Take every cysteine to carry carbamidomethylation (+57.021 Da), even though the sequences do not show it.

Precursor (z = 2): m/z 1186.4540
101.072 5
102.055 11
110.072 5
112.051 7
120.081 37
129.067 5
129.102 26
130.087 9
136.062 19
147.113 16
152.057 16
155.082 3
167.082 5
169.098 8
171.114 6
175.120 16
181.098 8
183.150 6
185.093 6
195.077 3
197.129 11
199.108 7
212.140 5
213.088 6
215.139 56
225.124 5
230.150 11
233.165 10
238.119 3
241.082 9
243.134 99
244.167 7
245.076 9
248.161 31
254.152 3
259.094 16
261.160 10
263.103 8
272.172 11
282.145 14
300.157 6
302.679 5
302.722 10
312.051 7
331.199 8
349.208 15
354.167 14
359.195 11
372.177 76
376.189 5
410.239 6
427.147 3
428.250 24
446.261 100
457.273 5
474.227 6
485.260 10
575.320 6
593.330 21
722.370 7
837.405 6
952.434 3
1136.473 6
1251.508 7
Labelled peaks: 147.113 is y1 +K | 248.161 is y2 +T | 349.208 is y3 +T | 446.261 is y4 +P | 593.330 is y5 +F | 722.370 is y6 +E | 837.405 is y7 +D | 952.434 is y8 +D | 243.134 is b2 +LE | 372.177 is b3 +E | 485.260 is b4 +L | 129.102 is y1-H2O | 130.087 is y1-NH3 | 230.150 is y2-H2O | 331.199 is y3-H2O | 428.250 is y4-H2O | 575.320 is y5-H2O | 1136.473 is y10-H3PO4 | 1251.508 is y11-H3PO4 | 225.124 is b2-H2O | 354.167 is b3-H2O | 215.139 is a2 | 171.114 is int(PT-CO) | 181.098 is int(PT-H2O) | 199.108 is int(PT) | 233.165 is int(LF-CO) | 241.082 is int(EE-H2O) | 245.076 is int(DE) | 259.094 is int(EE) | 261.160 is int(LF) | 263.103 is int(FD) | 282.145 is int(PTT-H2O) | 300.157 is int(PTT) | 376.189 is int(LFD) | 102.055 is E immonium | 120.081 is F immonium
Assignment: LEELFDEM(ox)DS(ph)DDDEFPTTK - 99%
Formula: C97H143N20O45PS | Monoisotopic mass: 2370.8975 Da | Mass error: -1.7 ppm | Explained intensity: 78% | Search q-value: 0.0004 | Protein match: DNA primase (NCU02232, Q7S4G2) | Residues: 104-122 | Organism: Neurospora crassa | Precursor neutral mass: 2370.893 Da | Order taken from the database: L1-E2, F5-D11

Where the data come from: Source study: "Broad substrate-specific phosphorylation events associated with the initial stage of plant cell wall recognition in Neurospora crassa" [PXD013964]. Species: Neurospora crassa. The sample: strain: FGSC 2489; genotype: wild type; medium: Vogel's salts, pre-grown on 2% sucrose; treatment: D-glucose; dose: 2 mM; time: 2 minute; extract: IMAC phosphopeptide enrichment. Proteins were cut into peptides with trypsin. Mass spectrometer: Q Exactive.